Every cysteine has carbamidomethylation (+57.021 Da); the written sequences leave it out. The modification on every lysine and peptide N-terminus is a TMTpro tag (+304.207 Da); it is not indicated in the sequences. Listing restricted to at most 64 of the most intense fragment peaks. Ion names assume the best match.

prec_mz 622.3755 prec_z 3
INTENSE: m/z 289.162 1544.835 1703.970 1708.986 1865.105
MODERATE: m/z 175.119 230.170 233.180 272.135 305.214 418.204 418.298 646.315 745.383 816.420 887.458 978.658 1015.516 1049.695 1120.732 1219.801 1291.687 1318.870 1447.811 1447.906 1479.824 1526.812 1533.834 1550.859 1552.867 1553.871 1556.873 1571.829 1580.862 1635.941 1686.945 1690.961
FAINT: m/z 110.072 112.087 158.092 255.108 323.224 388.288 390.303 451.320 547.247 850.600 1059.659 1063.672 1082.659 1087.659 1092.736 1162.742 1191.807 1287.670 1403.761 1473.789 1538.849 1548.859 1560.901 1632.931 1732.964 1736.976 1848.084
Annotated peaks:
175.119 y1
289.162 y2
418.204 y3
547.247 y4
646.315 y5
745.383 y6
816.420 y7
887.458 y8
1015.516 y9
1447.811 y10
418.298 b1
850.600 b2
978.658 b3
1049.695 b4
1120.732 b5
1219.801 b6
1318.870 b7
1447.906 b8
158.092 y1-NH3
272.135 y2-NH3
390.303 a1
1092.736 a5
1191.807 a6
1865.105 p
112.087 imm(R-NH3)
305.214 whole tag
Putative peptide: LKQAAVVEENR (confidence 0.99)
Mods: only the fixed ones | Calculated monoisotopic mass: 1864.1027 Da | Share of listed intensity explained: 41% | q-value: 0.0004 | Protein: Myomesin-3 (MYOM3, A0A9F2N3M7) | Location: 1305-1315

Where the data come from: This one is from Python bivittatus. Sample conditions: material: heart ventricle tissue; mixed: pooled feeding timepoints (TMT multiplex). Protease used: trypsin. MS used: Q Exactive HF-X. Where isotope peaks gave a fragment's charge, it was converted to its singly charged m/z.